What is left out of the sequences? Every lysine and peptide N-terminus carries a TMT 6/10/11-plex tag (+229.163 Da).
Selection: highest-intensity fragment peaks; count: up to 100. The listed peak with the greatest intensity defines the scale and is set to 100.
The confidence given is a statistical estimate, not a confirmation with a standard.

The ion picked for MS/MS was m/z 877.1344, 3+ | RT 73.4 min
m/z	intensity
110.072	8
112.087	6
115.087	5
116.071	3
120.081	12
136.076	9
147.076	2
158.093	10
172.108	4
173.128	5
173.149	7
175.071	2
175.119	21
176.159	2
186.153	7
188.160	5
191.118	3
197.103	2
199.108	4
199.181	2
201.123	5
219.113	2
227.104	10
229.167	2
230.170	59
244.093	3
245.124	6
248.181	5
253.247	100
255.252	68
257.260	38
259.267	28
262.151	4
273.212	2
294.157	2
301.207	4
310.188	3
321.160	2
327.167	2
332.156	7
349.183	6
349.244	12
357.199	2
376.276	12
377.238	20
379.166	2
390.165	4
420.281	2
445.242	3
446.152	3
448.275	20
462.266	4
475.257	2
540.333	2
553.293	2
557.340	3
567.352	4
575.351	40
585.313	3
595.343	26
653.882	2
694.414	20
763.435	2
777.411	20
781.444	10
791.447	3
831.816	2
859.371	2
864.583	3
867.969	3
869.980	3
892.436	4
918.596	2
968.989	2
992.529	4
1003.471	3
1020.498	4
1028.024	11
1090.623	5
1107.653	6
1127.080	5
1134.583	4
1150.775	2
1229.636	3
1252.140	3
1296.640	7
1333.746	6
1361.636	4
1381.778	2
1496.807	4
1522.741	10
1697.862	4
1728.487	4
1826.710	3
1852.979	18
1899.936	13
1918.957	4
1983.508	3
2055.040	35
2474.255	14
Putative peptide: FAFVSLGRPEYLQDSN[+0.9840]IISSR (confidence 99%)
Modified residues: deamidation on N16
Chemical formula: C116[13C]4H186N29[15N]O36
Calculated mass: 2628.3751 Da
Precursor error: +2.4 ppm
Share of listed intensity explained: 54%
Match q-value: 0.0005
Taxon: Pisum sativum
Marked peaks:
- imm. R-NH3, 112.09
- imm. F, 120.08
- imm. Y, 136.08
- SS-CO internal, 147.08
- y1-NH3, 158.09
- SL-CO internal, 173.13
- SS internal, 175.07
- y1, 175.12
- AF-CO internal, 191.12
- PE-CO internal, 199.11
- SL internal, 201.12
- AF internal, 219.11
- PE internal, 227.10
- cleaved tag, 230.17
- QD internal, 244.09
- y2-NH3, 245.12
- y2, 262.15
- y3-NH3, 332.16
- y3, 349.18
- a1, 349.24
- b1, 377.24
- PEY internal, 390.17
- a2, 420.28
- y4-NH3, 445.24
- QDSN[+0.9840] internal, 446.15
- b2, 448.28
- y4, 462.27
- y5-H2O, 557.34
- a3, 567.35
- y5, 575.35
- b3, 595.34
- b4, 694.41
- b5-H2O, 763.44
- y7, 777.41
- b5, 781.44
- y8, 892.44
- y9-NH3, 1003.47
- y9, 1020.50
- b16++, 1028.02
- b8-NH3, 1090.62
- b8, 1107.65
- y20++, 1127.08
- y11, 1296.64
- b10, 1333.75
- b11, 1496.81
- y13, 1522.74
- b14, 1852.98
- y17-NH3, 1918.96
- b16, 2055.04

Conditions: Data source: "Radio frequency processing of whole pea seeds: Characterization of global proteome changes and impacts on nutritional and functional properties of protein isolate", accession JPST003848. Material from Lathyrus oleraceus subsp. oleraceus was analysed. Conditions of this sample: material: seed protein isolate. Peptides were produced with trypsin as the protease. Recorded on Q Exactive.